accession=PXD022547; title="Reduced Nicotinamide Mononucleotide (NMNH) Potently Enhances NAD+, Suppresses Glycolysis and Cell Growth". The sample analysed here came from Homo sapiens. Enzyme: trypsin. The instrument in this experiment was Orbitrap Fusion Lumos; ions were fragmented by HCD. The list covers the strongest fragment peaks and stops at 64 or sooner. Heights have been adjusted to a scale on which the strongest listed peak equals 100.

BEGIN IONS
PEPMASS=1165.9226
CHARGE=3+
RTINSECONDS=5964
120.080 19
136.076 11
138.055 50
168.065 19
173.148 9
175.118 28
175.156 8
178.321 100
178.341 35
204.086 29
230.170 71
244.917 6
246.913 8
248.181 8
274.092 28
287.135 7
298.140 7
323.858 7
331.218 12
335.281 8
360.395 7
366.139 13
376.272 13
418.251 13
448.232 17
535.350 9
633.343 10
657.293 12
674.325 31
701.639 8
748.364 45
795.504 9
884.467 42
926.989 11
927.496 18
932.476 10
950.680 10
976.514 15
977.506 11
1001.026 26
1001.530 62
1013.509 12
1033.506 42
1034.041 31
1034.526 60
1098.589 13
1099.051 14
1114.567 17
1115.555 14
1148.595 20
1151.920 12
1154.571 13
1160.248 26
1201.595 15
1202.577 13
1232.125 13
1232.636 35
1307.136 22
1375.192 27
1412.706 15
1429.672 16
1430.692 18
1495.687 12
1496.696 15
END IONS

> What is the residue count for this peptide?
The peptide is 27 residues long.

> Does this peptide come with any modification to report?
Yes; a TMT 6/10/11-plex tag on the N-terminus and a TMT 6/10/11-plex tag on K13.

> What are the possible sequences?
  [TMT6plex]-TSNTDGIDSFLDK[TMT6plex]VDEVSTEPIPESWR (confidence 99%)

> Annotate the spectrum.
230.170 (whole tag) | 1001.530 (y15^2+ isotope) | 748.364 (b5) | 884.467 (y7) | 1033.506 (b8) | 1232.636 (y19^2+ isotope) | 674.325 (y5) | 1034.041 (b15^2+) | 175.118 (y1) | 1001.026 (y15^2+) | 1160.248 (precursor-NH3^3+) | 120.080 (imm F) | 927.496 (b13^2+ isotope) | 1114.567 (y9) | 448.232 (y3) | 1429.672 (y12) | 1201.595 (y10) | 976.514 (b14^2+) | 1496.696 (b12 isotope) | 418.251 (b2) | 1232.125 (y19^2+) | 331.218 (b1) | 1013.509 (y8) | 657.293 (y5-NH3) | 1495.687 (b12) | 926.989 (b13^2+) | 633.343 (b4)

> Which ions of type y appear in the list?
y1, y3, y5, y7, y8, y9, y10, y12, y15 and y19.

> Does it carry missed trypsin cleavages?
1; cleavage was missed after K13.